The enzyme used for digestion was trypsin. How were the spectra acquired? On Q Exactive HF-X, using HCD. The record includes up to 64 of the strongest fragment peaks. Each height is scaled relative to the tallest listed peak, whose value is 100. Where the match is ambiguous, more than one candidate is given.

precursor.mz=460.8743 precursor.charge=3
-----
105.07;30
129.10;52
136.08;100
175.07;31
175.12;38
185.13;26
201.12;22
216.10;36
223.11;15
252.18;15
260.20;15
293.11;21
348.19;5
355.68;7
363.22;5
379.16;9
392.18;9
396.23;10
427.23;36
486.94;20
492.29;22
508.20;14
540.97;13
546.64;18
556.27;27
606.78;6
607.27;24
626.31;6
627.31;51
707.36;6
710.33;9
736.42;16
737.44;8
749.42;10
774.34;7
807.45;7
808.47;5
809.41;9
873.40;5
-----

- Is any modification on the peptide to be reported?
  Yes, as follows: oxidation on M6 and a heavy SILAC label on R11.

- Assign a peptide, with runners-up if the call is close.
  SQYEVM[Oxidation]AEQNR[Label:13C(6)15N(4)]
Match confidence: very strong

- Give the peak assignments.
  y1 at 185.13 | y3 at 427.23 | y4 at 556.27 | y5 at 627.31 | y6 at 774.34 | y7 at 873.40 | b2 at 216.10 | b3 at 379.16 | b4 at 508.20 | b5 at 607.27 | y7-CH4SO at 809.41 | YE internal at 293.11 | YEV internal at 392.18 | immonium Y at 136.08

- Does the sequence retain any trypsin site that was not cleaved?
  Missed sites: 0.